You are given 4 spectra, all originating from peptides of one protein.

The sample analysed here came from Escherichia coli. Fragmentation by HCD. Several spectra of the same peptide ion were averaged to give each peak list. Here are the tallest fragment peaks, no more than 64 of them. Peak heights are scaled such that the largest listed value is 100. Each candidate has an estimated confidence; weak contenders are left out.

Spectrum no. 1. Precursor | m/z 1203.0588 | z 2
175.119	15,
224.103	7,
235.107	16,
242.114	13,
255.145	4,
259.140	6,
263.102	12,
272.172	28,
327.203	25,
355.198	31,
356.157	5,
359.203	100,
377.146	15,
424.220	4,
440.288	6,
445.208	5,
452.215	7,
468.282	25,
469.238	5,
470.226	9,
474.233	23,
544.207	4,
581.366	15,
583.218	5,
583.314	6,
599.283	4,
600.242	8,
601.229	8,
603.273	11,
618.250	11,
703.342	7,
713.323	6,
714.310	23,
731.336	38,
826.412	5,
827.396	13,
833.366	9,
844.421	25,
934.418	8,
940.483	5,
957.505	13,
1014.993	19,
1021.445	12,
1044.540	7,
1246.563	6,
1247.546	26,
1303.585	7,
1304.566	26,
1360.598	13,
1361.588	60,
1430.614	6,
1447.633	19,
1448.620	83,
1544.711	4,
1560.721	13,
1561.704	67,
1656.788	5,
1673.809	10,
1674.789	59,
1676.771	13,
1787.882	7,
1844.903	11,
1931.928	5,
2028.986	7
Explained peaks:
175.12 y1 +R
272.17 y2 +P
359.20 y3 +S
474.23 y4 +N[Deamidated]
603.27 y5 +E
833.37 y7 +TE
934.42 y8 +T
1021.45 y9 +S
1247.55 y11 +PE
1304.57 y12 +G
1361.59 y13 +G
1448.62 y14 +S
1561.70 y15 +L
1674.79 y16 +I
1787.88 y17 +I
1844.90 y18 +G
2028.99 y20 +PS
1014.99 y20++
263.10 b2 +DF
377.15 b3 +N
618.25 b6 +PSG
731.34 b7 +I
844.42 b8 +I
957.51 b9 +L
1044.54 b10 +S
1673.81 b17
255.15 y2-NH3
1430.61 y14-H2O
544.21 b5-NH3
600.24 b6-H2O
601.23 b6-NH3
713.32 b7-H2O
714.31 b7-NH3
826.41 b8-H2O
827.40 b8-NH3
940.48 b9-NH3
1656.79 b17-NH3
235.11 a2
703.34 a7
224.10 int PSG-H2O
242.11 int PSG
355.20 int PSGI
356.16 int NPSG
468.28 int PSGII
581.37 int PSGIIL
Match: DFNPSGIILSGGPESTTEEN[Deamidated]SPR (99%)

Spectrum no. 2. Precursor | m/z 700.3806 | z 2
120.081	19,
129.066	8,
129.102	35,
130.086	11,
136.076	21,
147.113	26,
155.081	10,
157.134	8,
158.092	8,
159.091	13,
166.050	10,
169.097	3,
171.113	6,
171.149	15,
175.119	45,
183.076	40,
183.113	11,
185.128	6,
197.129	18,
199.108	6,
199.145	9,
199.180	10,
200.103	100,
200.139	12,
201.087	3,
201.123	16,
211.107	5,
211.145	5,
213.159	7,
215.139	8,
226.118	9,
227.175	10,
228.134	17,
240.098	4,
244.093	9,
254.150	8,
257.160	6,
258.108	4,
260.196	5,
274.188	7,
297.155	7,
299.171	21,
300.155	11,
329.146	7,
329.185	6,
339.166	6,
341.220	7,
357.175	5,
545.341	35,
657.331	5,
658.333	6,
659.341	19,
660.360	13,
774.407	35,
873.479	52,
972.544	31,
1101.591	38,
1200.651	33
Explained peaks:
175.12 y1 +R
274.19 y2 +V
545.34 y5 +SAL
660.36 y6 +D
774.41 y7 +N
873.48 y8 +V
972.54 y9 +V
1101.59 y10 +E
1200.65 y11 +V
200.10 b2 +AQ
299.17 b3 +V
158.09 y1-NH3
257.16 y2-NH3
183.08 b2-NH3
157.13 int AL-CO
171.15 int VV-CO
185.13 int AL
199.15 int VV
200.14 int QV-CO
213.16 int LV
228.13 int QV
329.15 int VND
339.17 int QVE-H2O
357.18 int QVE
Match: AQVEVVNDSALVR (99%)

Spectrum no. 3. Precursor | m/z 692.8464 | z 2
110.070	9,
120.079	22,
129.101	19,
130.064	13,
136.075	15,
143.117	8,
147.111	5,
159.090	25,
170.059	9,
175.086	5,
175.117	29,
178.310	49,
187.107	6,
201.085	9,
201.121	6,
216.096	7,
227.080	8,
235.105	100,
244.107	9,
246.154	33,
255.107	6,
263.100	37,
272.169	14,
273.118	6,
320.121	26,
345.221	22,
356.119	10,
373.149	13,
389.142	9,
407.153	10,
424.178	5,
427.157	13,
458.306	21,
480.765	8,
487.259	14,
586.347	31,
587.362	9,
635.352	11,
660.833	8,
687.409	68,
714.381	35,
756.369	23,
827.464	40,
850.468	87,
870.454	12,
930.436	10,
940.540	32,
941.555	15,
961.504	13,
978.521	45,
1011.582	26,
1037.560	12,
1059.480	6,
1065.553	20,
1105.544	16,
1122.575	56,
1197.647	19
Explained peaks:
175.12 y1 +R
246.15 y2 +A
345.22 y3 +V
458.31 y4 +L
687.41 y6 +TQ
850.47 y7 +Y
978.52 y8 +Q
1065.55 y9 +S
1122.58 y10 +G
263.10 b2 +DF
320.12 b3 +G
407.15 b4 +S
961.50 y8-NH3
480.77 y8-H2O++
1105.54 y10-NH3
389.14 b4-H2O
235.11 a2
216.10 int SQ
255.11 int GSQ-H2O
273.12 int GSQ
120.08 Imm-F
136.08 Imm-Y
Match: DFGSQYTQLVAR (99%)

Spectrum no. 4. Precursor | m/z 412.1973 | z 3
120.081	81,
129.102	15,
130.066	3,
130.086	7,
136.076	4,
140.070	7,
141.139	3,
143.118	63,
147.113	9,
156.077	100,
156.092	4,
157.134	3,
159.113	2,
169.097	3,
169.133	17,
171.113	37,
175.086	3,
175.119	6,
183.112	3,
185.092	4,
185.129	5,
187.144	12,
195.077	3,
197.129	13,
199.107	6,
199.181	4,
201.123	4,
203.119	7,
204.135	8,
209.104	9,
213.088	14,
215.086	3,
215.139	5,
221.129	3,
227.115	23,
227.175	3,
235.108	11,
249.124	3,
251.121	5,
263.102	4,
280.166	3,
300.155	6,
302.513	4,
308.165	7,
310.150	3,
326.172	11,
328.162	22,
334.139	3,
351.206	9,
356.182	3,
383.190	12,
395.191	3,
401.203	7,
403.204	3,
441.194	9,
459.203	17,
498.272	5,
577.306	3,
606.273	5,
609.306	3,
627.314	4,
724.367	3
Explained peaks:
156.08 y1 +H
227.12 y2 +A
328.16 y3 +T
459.20 y4 +M
606.27 y5 +F
171.11 b2 +AV
300.16 b3 +E
401.20 b4 +T
209.10 y2-H2O
310.15 y3-H2O
441.19 y4-H2O
383.19 b4-H2O
143.12 a2
187.14 int TI-CO
197.13 int TI-H2O
215.14 int TI
235.11 int DF-CO
263.10 int DF
120.08 Imm-F
Match: AVETIDFMTAH (99%)

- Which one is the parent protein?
  GMP synthase [glutamine-hydrolyzing] (guaA, P04079).

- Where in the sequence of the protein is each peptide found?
  DFGSQYTQLVAR (14-25), DFNPSGIILSGGPESTTEENSPR (48-70), AQVEVVNDSALVR (111-123), AVETIDFMTAH (474-484).

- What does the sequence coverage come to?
  59 of 525 residues covered (11%).